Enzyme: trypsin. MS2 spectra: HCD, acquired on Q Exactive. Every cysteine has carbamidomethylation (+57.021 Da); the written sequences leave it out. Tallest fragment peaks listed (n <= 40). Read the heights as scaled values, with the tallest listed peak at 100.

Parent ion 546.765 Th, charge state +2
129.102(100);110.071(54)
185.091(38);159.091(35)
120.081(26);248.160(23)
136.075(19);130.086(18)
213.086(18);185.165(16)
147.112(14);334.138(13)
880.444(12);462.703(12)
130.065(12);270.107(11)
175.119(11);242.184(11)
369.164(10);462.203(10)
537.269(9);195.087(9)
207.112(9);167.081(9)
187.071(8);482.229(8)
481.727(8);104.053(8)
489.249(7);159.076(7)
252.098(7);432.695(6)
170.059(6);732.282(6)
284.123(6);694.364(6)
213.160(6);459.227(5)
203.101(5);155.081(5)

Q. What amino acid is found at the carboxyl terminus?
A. T = threonine.

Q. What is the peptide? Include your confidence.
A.
1) DPGEGEFLKT, probability 99%

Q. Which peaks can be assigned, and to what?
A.
a2+	185.091
immonium F	120.081
y2+	248.160
b2+	213.086
internal GEF	334.138
y8+	880.444
b3+	270.107
y9++	489.249
b3-H2O+	252.098
b7+	732.282
internal PGE	284.123

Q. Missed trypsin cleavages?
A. The count is 1, after K9.

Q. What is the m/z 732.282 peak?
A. The signal at m/z 732.282 corresponds to b7+, namely the first 7 residues (DPGEGEF), charge 1+.

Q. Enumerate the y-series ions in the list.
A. y2, y8 and y9.